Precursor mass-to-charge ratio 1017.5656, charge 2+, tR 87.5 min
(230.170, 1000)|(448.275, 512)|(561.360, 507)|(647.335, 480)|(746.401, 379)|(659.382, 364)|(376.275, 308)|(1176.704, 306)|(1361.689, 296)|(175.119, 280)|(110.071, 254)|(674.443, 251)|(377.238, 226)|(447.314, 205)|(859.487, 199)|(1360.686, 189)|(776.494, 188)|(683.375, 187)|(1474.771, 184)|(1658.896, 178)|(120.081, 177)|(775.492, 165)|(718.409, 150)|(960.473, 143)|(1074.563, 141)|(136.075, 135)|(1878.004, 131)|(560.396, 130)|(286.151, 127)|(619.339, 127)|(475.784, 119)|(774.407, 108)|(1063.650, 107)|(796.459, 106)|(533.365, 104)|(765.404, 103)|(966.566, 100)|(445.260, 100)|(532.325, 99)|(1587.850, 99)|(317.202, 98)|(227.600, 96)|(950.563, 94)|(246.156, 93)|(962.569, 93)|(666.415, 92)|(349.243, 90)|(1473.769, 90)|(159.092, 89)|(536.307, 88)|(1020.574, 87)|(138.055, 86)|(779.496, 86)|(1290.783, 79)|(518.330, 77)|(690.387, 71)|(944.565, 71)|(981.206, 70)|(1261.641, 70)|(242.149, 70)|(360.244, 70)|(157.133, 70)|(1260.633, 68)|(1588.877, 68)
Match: (tmt)-FALITWIGEDVSGLQR
ID confidence: high, 99%
Elemental formula: C91[13C]4H149N22[15N]O26; Monoisotopic mass: 2033.1149 Da; Mass error: +0.9 ppm; Matched intensity: 43%; Backbone bonds with an ion: 9 of 15; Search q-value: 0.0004; Protein match: Coactosin-like protein (Cotl1, Q9CQI6); Observed mass: 2033.117 Da
Assigned peaks:
imm(F) 120.081
imm(W) 159.092
y1 175.119
whole tag 230.170
y2-NH3 286.151
a1 349.243
b1 377.238
b2 448.275
a3 533.365
b3 561.360
y6 659.382
b4 674.443
y7 774.407
b5 775.492
y9 960.473
y12 1360.686
y12 isotope 1361.689
y13 1473.769

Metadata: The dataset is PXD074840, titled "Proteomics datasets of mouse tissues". Taxonomy: Mus musculus. Tissue-resolved proteome and N-glycoproteome atlas of adult male and female C57BL/6N mice across many tissues. Each tissue was analysed as a TMT 11-plex set of five males and five females plus a pooled reference. Conditions of this sample: strain: C57BL/6N; sex: male and female mixed in TMT set. Protein digestion was performed with trypsin. The measurements used Orbitrap Exploris 240 as the mass spectrometer and HCD for fragmentation.